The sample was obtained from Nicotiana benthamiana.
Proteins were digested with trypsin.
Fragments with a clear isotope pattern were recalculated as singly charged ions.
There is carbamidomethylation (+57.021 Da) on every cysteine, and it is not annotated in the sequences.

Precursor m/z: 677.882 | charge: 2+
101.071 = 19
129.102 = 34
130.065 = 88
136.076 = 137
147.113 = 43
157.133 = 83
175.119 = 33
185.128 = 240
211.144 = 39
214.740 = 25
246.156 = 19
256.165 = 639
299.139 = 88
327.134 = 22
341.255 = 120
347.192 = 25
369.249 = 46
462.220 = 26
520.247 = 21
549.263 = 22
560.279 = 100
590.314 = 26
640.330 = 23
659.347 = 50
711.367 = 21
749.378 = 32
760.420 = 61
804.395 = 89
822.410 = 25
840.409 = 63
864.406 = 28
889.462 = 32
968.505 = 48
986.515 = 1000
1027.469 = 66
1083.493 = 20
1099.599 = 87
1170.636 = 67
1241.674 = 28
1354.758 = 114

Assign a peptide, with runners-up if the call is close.
LAALPEGLKDAEK, confident

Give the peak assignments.
147.11 = y1, 347.19 = y3, 462.22 = y4, 590.31 = y5, 760.42 = y7, 889.46 = y8, 986.52 = y9, 1099.60 = y10, 1170.64 = y11, 1241.67 = y12, 185.13 = b2, 256.17 = b3, 369.25 = b4, 129.10 = y1-H2O, 968.51 = y9-H2O, 157.13 = a2, 341.26 = a4, 1354.76 = p, 211.14 = internal LP, 640.33 = internal PEGLKD

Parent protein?
Hsp70-Hsp90 organizing protein 2 (LOC104240660, A0A1U7XSC4, Nicotiana sylvestris), residues 434 to 446; number of other genes with the same peptide: 2.

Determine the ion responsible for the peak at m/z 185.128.
m/z 185.128 is labelled b2, which refers to the first 2 residues (LA), charge 1+.

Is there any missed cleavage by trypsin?
The number of missed sites is 1: after K9.

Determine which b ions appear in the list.
b2, b3 and b4.